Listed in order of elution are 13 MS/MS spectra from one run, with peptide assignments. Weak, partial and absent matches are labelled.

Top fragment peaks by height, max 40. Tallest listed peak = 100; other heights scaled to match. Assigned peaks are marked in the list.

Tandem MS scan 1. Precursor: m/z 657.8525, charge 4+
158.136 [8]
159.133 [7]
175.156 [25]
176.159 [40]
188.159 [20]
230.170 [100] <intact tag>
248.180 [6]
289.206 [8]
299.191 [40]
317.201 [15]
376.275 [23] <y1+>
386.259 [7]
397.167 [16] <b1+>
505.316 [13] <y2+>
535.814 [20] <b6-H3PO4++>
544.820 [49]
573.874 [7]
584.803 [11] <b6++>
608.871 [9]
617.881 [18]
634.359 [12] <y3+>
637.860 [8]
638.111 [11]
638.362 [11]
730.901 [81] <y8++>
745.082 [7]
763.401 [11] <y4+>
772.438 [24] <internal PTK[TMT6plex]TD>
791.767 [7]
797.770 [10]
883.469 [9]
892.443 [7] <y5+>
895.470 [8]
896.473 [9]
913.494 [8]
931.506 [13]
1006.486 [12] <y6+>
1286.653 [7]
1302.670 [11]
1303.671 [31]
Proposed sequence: [TMT6plex]-S[Phospho]PTK[TMT6plex]TDPK[TMT6plex]NEEEEK[TMT6plex] (confidence 0.90)
Error: -2.2 ppm
From protein: DBIRD complex subunit ZNF326 (ZNF326, Q5BKZ1)
Measured neutral mass: 2627.381 Da

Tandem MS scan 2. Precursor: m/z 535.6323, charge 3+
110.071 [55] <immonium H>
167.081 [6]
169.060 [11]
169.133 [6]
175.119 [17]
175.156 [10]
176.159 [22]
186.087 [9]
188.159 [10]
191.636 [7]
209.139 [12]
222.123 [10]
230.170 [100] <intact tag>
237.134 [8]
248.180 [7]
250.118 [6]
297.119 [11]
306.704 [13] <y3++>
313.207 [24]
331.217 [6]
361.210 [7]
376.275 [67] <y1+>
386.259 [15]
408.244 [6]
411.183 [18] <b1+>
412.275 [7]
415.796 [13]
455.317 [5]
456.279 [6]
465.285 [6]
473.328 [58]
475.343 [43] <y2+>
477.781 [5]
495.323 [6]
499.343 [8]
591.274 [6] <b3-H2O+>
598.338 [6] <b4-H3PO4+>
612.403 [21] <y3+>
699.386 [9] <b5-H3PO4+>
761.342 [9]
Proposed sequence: [TMT6plex]-T[Phospho]PTSTPVHVK[TMT6plex] (confidence 0.95)
Error: +0.6 ppm
From protein: YEATS domain-containing protein 2 (YEATS2, Q9ULM3)
Measured neutral mass: 1603.875 Da

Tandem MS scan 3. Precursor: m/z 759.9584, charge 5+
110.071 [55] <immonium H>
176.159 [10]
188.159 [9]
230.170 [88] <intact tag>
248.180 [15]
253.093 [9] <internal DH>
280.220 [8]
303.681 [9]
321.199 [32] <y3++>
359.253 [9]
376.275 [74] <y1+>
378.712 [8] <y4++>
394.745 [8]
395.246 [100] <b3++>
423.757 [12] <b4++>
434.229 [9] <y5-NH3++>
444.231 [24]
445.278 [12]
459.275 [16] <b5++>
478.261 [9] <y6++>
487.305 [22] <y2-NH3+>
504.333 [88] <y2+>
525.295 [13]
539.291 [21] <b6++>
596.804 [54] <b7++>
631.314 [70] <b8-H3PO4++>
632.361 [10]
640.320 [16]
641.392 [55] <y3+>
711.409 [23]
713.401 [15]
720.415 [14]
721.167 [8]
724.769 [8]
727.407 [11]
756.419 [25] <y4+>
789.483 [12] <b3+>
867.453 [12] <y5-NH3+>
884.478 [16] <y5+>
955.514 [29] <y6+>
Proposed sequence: [TMT6plex]-K[TMT6plex]SDGAC[Carbamidomethyl]DS[Phospho]PSS[Phospho]DK[TMT6plex]ENSSQIAQDHQK[TMT6plex] (confidence 0.20); [TMT6plex]-K[TMT6plex]SDGAC[Carbamidomethyl]DS[Phospho]PSSDK[TMT6plex]ENSS[Phospho]QIAQDHQK[TMT6plex] (confidence 0.20); [TMT6plex]-K[TMT6plex]SDGAC[Carbamidomethyl]DS[Phospho]PSSDK[TMT6plex]ENS[Phospho]SQIAQDHQK[TMT6plex] (confidence 0.20); [TMT6plex]-K[TMT6plex]SDGAC[Carbamidomethyl]DS[Phospho]PS[Phospho]SDK[TMT6plex]ENSSQIAQDHQK[TMT6plex] (confidence 0.15)
The peaks do not settle the modification site.
Measured neutral mass: 3794.756 Da

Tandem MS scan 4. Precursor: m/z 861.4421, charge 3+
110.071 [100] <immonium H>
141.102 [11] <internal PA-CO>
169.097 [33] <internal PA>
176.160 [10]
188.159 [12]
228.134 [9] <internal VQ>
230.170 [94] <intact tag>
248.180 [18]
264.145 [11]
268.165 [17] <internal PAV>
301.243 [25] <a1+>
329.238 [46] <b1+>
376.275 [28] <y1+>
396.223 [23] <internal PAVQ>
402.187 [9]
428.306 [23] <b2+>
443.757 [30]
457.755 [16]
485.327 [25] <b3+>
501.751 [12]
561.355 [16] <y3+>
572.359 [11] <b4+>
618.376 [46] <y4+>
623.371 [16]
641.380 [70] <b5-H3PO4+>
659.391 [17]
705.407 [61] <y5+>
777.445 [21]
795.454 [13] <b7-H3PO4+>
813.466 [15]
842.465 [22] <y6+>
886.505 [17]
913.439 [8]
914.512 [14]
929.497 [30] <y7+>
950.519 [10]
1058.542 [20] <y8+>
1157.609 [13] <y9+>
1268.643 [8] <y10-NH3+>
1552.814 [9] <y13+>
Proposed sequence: [TMT6plex]-VVGSS[Phospho]PGHPAVQVESHSGGQK[TMT6plex] (confidence 0.98)
Error: -0.4 ppm
From protein: BRD4-interacting chromatin-remodeling complex-associated protein-like (BICRAL, Q6AI39)
Measured neutral mass: 2581.304 Da

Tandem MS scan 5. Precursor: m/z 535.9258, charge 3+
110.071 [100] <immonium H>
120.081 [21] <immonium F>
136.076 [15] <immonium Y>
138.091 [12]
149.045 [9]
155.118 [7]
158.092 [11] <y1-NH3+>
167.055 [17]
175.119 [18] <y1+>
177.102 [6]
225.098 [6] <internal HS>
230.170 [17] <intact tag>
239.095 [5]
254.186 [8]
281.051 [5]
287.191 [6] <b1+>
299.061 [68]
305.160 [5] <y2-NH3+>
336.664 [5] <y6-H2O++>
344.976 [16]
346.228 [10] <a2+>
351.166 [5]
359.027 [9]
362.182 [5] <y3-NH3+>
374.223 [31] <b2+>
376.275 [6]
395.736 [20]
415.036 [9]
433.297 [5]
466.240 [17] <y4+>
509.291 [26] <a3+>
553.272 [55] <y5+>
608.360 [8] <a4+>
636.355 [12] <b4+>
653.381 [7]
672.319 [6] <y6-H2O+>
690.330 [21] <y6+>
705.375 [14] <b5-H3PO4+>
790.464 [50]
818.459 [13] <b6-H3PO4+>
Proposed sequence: [TMT6plex]-GSYVS[Phospho]IHSSGFR (confidence 0.99)
Error: +0.3 ppm
Measured neutral mass: 1604.756 Da

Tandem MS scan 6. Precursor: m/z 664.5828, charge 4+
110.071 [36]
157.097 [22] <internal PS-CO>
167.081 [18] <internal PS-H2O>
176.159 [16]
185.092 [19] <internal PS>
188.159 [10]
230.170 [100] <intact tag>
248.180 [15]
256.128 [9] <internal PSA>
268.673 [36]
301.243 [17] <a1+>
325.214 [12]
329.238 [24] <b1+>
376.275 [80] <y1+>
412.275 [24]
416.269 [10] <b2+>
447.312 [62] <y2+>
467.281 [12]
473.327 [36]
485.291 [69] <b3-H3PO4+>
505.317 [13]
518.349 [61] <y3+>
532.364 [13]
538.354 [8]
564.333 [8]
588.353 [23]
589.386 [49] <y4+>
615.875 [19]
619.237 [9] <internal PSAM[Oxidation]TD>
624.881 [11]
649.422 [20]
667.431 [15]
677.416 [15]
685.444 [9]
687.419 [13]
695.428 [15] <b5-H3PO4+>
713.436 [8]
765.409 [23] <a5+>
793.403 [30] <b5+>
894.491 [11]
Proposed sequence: [TMT6plex]-VSS[Phospho]PLPSPSAM[Oxidation]TDAANSQAAAK[TMT6plex] (confidence 0.85)
Error: -0.3 ppm
From protein: Transcriptional repressor p66-beta (GATAD2B, Q8WXI9)
Measured neutral mass: 2654.302 Da

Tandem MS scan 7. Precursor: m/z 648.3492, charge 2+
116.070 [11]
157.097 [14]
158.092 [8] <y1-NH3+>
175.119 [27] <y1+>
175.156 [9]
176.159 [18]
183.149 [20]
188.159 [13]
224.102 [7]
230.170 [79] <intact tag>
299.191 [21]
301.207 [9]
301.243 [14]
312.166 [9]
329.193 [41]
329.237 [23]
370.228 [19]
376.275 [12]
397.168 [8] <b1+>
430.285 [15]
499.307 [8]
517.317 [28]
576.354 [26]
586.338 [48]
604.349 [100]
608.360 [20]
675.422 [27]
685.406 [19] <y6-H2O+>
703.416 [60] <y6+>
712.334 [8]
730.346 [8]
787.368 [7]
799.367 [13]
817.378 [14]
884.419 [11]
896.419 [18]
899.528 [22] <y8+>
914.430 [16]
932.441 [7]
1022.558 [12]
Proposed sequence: [TMT6plex]-S[Phospho]PVSSLQIR (confidence 0.90)
Error: -0.8 ppm
From protein: Protein AF-10 (MLLT10, P55197)
Measured neutral mass: 1294.684 Da

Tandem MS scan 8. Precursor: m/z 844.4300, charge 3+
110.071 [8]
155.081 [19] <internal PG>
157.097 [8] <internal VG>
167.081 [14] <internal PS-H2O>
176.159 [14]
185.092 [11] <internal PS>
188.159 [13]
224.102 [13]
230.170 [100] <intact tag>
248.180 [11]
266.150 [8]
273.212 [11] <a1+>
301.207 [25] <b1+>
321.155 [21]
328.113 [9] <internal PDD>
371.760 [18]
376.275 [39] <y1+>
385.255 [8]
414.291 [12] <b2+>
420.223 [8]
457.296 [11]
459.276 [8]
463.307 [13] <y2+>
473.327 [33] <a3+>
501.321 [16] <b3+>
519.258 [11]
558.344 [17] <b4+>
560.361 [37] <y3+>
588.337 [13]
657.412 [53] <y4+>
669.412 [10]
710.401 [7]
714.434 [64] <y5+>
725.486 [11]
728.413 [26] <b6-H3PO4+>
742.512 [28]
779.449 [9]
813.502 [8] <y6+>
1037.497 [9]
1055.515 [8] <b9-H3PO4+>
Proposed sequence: [TMT6plex]-ALSGTS[Phospho]PDDVQPGPSVGPPSK[TMT6plex] (confidence 0.75); [TMT6plex]-ALSGT[Phospho]SPDDVQPGPSVGPPSK[TMT6plex] (confidence 0.25)
The peaks do not settle the modification site.
From protein: Nitric oxide synthase-interacting protein (NOSIP, Q9Y314)
Measured neutral mass: 2530.268 Da

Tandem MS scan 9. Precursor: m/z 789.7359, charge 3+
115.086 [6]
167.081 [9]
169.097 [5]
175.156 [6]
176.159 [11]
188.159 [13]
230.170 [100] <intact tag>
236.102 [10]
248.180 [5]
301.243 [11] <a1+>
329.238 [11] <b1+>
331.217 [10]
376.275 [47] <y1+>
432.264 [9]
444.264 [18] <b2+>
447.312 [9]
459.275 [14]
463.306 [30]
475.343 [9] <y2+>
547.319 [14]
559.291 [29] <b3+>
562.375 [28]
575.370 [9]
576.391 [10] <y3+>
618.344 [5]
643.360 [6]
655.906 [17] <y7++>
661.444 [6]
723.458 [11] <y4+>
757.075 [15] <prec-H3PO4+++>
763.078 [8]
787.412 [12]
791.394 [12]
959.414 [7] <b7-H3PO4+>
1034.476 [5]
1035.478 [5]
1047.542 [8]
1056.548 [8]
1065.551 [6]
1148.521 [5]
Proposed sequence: [TMT6plex]-VDDSS[Phospho]EDK[TMT6plex]TEFTVK[TMT6plex] (confidence 0.55); [TMT6plex]-VDDS[Phospho]SEDK[TMT6plex]TEFTVK[TMT6plex] (confidence 0.45)
The peaks do not settle the modification site.
From protein: Alanine--tRNA ligase, cytoplasmic (AARS1, P49588)
Measured neutral mass: 2366.186 Da

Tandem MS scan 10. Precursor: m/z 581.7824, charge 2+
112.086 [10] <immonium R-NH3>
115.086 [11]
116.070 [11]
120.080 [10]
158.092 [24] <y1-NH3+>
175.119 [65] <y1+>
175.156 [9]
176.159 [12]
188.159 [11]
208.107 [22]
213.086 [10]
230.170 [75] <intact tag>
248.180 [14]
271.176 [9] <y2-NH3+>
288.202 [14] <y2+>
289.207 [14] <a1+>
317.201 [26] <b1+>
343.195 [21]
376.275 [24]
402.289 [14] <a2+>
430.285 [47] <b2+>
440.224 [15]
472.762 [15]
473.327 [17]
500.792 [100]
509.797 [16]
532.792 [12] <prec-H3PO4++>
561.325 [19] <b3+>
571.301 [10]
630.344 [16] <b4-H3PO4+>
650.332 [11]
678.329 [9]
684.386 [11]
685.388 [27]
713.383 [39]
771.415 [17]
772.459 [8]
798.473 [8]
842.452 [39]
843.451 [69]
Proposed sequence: [TMT6plex]-SLMS[Phospho]M[Oxidation]IR (confidence 0.99)
Error: +1.1 ppm
From protein: Shootin-1 (SHTN1, A0MZ66)
Measured neutral mass: 1161.550 Da

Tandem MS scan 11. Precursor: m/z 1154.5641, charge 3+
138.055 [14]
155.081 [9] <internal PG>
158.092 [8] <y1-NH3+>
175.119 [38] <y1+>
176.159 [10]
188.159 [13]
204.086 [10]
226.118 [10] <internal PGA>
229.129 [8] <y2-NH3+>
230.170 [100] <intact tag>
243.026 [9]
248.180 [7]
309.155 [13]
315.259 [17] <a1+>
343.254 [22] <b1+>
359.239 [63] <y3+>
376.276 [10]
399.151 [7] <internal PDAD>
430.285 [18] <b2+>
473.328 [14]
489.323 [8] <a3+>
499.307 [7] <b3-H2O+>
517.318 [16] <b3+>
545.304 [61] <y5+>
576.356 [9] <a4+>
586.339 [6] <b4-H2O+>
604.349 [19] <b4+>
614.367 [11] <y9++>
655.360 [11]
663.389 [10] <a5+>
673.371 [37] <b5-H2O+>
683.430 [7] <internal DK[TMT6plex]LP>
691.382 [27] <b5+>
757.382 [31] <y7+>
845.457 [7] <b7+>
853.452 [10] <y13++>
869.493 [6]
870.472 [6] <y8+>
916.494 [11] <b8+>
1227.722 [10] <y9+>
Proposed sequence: [TMT6plex]-LSSSSPGATVS[Phospho]PSSSDAEYDK[TMT6plex]LPDADLAR (confidence 0.35); [TMT6plex]-LSSSSPGAT[Phospho]VSPSSSDAEYDK[TMT6plex]LPDADLAR (confidence 0.30); [TMT6plex]-LSSSSPGATVSPS[Phospho]SSDAEYDK[TMT6plex]LPDADLAR (confidence 0.10); [TMT6plex]-LSSSSPGATVSPSSS[Phospho]DAEYDK[TMT6plex]LPDADLAR (confidence 0.10)
The peaks do not settle the modification site.
From protein: Nuclear receptor coactivator 7 (NCOA7, Q8NI08)
Measured neutral mass: 3460.670 Da

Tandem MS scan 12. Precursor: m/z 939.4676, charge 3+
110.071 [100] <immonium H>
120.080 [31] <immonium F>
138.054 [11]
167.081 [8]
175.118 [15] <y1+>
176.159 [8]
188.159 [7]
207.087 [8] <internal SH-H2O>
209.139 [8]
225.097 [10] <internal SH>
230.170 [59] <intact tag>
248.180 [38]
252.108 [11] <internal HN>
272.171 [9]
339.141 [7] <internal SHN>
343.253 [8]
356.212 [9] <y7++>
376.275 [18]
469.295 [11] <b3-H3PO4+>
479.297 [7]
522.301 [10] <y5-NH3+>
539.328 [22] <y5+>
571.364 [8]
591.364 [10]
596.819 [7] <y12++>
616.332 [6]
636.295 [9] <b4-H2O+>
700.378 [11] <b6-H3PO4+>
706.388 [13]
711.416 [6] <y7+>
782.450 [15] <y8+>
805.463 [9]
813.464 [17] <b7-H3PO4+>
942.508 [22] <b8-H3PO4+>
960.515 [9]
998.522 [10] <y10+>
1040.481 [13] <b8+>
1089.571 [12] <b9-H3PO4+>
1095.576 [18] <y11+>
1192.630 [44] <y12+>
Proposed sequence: [TMT6plex]-GS[Phospho]ISSGLEFVSHNPPSEAATPPVAR (confidence 0.85); [TMT6plex]-GSIS[Phospho]SGLEFVSHNPPSEAATPPVAR (confidence 0.10); [TMT6plex]-GSISS[Phospho]GLEFVSHNPPSEAATPPVAR (confidence 0.05)
The peaks do not settle the modification site.
Error: +2.3 ppm
From protein: Ataxin-2 (ATXN2, Q99700)
Measured neutral mass: 2815.381 Da

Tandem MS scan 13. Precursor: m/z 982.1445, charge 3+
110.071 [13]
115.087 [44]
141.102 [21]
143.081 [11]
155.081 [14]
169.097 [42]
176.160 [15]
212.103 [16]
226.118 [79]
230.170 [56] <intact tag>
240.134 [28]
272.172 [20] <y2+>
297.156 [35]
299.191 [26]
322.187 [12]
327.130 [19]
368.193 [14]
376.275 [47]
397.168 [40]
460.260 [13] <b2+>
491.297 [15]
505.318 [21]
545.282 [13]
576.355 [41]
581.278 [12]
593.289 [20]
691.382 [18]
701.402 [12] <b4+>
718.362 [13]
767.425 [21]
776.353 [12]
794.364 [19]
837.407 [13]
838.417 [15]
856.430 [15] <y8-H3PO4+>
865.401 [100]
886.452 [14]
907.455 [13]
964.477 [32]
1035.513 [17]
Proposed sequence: [TMT6plex]-ETIQGTGSWGPEPPGPGIPPAYSS[Phospho]PR (confidence 0.30); [TMT6plex]-ETIQGTGSWGPEPPGPGIPPAYS[Phospho]SPR (confidence 0.10); [TMT6plex]-ETIQGTGSWGPEPPGPGIPPAY[Phospho]SSPR (confidence 0.10); [TMT6plex]-ETIQGT[Phospho]GSWGPEPPGPGIPPAYSSPR (confidence 0.05)
The peaks do not settle the modification site.
Measured neutral mass: 2943.412 Da

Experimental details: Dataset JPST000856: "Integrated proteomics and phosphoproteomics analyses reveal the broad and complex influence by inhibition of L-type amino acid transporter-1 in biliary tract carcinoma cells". This sample is of Homo sapiens origin. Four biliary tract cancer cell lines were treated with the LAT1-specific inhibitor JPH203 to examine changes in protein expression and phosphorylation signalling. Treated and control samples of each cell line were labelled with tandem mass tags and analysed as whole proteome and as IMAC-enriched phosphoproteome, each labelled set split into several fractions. Sample details: strain: KKU-100; material: biliary tract cancer cells; extract: IMAC phosphopeptide enrichment. Enzymatic digestion was performed using trypsin. Measurements were performed with Q Exactive as the instrument.